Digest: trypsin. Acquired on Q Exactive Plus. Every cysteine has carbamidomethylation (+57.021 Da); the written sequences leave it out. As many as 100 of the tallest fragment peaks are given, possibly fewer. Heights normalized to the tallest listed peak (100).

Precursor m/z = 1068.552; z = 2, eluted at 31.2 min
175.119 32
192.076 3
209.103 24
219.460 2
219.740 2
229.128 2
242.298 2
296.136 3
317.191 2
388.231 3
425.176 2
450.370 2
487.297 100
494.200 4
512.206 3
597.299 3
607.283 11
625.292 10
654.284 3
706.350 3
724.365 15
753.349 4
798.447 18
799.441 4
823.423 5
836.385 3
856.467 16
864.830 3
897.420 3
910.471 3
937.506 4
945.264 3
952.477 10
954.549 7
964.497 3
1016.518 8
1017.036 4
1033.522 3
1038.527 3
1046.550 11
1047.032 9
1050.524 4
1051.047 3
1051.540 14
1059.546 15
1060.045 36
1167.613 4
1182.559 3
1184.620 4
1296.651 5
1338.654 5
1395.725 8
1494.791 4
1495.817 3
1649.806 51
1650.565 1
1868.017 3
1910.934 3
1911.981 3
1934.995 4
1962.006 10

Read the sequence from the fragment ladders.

Precursor: m/z 1068.552; charge: 2+; neutral mass: 2135.089 Da.

y series, reading in from the C-terminus, initial value water plus a proton (19.018):
y1 175.119: +156.101 = R
y3 317.191: +142.072 = a mass that would fit A + A
y4 388.231: +71.040 = A
y5 487.297: +99.066 = V
y? 798.447: +311.150 = a stretch of undetermined residues
y? 954.549: +156.102 = R
y? 1184.620: +230.071 = a gap, perhaps D + D, or E + T
Difference between MH+ and the last y ion: 951.48 = a stretch of undetermined residues

The b ladder begins at 1.007 (a proton) and is read from the N-terminus:
b2 209.103: +208.096 = a gap, perhaps A + H
b3 296.136: +87.033 = S
b4 425.176: +129.040 = E
b5 512.206: +87.030 = S
b6 625.292: +113.086 = L/I
b7 724.365: +99.073 = V
b8 823.423: +99.058 = V
b9 952.477: +129.054 = E
b11 1182.559: +230.082 = a gap, perhaps E + T
b12 1338.654: +156.095 = R
b? 1649.806: +311.152 = a stretch of undetermined residues

Result: [208.096]SESLVVE[230.082]R[311.152]VA[142.072]R, incomplete where a mass is shown. Each L may be isoleucine.

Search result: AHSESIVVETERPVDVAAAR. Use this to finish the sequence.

Gap 208.096 -> AH (208.096)
Gap 230.082 -> TE (230.090)
Gap 311.152 -> PVD (311.148)
Gap 142.072 -> AA (142.074)
Calculated mass 2135.097 Da; observed 2135.089 Da.

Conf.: 99%
Marked peaks: y1 = 175.119, b2 = 209.103, y2-17 = 229.128, b3 = 296.136, y3 = 317.191, y4 = 388.231, b4 = 425.176, y5 = 487.297, b5-18 = 494.200, b5 = 512.206, a6 = 597.299, b6-18 = 607.283, b6 = 625.292, b7-18 = 706.350, b7 = 724.365, y8 = 798.447, b8 = 823.423, y16^2 = 856.467, b17^2 = 910.471, y9-17 = 937.506, b9 = 952.477, y9 = 954.549, y18^2 = 964.497, parent-18^2 = 1059.546, parent-17^2 = 1060.045, y11-17 = 1167.613, b11 = 1182.559, y11 = 1184.620, y12-17 = 1296.651, b12 = 1338.654, y13-17 = 1395.725, y14-17 = 1494.791, b15 = 1649.806, b19 = 1962.006